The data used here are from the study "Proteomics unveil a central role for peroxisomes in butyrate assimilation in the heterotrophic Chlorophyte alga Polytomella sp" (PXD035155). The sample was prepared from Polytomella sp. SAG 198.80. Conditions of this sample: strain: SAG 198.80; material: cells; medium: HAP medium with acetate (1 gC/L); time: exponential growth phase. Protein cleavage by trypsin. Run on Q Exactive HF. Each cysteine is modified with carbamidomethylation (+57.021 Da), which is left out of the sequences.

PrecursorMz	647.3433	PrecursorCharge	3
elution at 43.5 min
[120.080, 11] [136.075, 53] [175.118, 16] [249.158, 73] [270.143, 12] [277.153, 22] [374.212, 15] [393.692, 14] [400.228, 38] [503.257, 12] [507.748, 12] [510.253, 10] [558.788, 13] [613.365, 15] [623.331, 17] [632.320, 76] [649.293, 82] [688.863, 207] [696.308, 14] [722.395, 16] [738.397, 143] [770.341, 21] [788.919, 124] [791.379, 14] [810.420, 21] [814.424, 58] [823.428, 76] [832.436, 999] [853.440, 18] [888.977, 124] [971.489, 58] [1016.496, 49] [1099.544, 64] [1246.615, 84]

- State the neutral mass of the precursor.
  1939.008 Da, which is the difference m/z − 1.00728 multiplied by 3.

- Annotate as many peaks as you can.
  175.12 [y1+ +R], 374.21 [y3+ +AQ], 503.26 [y4+ +E], 558.79 [y9++], 632.32 [y10++ +F], 688.86 [y11++ +L], 738.40 [y12++ +V], 788.92 [y13++ +T], 832.44 [y14++ +S], 888.98 [y15++ +L], 277.15 [b2+ +YL], 971.49 [y8-NH3+], 1099.54 [y9-NH3+], 1246.62 [y10-NH3+], 823.43 [y14-H2O++], 810.42 [b14-H2O++], 249.16 [a2+], 120.08 [F immonium], 136.08 [Y immonium]

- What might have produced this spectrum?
  YLSTVLFQSLREEAQR (99%)

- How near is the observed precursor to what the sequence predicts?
  Taking 647.3461 as the calculated m/z, the error equals -4.3 ppm.

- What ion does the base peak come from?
  m/z 832.436 is y14++: the last 14 residues (STVLFQSLREEAQR), charge 2+.